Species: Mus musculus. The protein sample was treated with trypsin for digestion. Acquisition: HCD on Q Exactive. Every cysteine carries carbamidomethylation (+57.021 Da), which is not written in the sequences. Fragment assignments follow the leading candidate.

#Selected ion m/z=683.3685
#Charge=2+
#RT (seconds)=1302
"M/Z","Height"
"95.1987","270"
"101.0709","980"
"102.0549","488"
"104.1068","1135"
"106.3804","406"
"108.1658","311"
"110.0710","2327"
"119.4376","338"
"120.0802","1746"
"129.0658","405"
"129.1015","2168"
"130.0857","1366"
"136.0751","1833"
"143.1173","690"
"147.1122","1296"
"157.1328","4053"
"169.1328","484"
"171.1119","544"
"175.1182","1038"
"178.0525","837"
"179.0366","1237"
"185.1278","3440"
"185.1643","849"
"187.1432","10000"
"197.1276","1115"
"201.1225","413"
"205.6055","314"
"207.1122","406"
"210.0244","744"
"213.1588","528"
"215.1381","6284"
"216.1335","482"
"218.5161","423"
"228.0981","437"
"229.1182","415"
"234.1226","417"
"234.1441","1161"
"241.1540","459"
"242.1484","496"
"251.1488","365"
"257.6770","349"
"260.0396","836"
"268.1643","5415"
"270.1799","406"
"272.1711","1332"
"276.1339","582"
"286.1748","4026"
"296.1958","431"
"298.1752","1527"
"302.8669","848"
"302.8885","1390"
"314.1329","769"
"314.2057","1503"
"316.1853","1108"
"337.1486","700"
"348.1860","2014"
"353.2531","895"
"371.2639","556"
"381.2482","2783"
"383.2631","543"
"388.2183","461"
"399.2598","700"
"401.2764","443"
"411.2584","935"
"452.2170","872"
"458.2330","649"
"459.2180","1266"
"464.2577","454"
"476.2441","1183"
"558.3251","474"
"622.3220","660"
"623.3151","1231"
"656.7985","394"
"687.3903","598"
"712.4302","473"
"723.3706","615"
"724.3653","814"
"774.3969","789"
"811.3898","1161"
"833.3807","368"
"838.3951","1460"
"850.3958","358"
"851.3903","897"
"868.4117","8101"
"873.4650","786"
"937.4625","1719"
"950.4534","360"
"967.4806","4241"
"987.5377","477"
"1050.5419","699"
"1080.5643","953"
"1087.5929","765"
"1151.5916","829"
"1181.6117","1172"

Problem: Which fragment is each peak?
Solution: 147.1122: y1 +K; 234.1441: y2 +S; 348.1860: y3 +N; 476.2441: y4 +Q; 623.3151: y5 +F; 724.3653: y6 +T; 811.3898: y7 +S; 868.4117: y8 +G; 967.4806: y9 +V; 1080.5643: y10 +L; 1181.6117: y11 +T; 185.1278: b2 +AI; 286.1748: b3 +T; 399.2598: b4 +L; 129.1015: y1-18; 130.0857: y1-17; 216.1335: y2-18; 458.2330: y4-18; 459.2180: y4-17; 850.3958: y8-18; 851.3903: y8-17; 950.4534: y9-17; 268.1643: b3-18; 381.2482: b4-18; 157.1328: a2; 371.2639: a4; 185.1643: int. LV-28; 187.1432: int. IT-28; 197.1276: int. IT-18; 213.1588: int. LV; 215.1381: int. IT; 270.1799: int. LVG; 276.1339: int. FQ; 296.1958: int. TLV-18; 314.2057: int. TLV; 101.0709: immonium Q; 120.0802: immonium F

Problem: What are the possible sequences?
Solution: AITLVGSTFQNSK
How sure: 0.99

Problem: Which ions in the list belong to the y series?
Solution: y1, y2, y3, y4, y5, y6, y7, y8, y9, y10 and y11.

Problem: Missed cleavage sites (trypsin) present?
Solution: The peptide contains none.

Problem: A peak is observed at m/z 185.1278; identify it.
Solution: m/z 185.1278 is b2: the first 2 residues (AI), charge 1+.

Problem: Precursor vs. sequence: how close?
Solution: Calc. m/z 683.3723, error -5.5 ppm.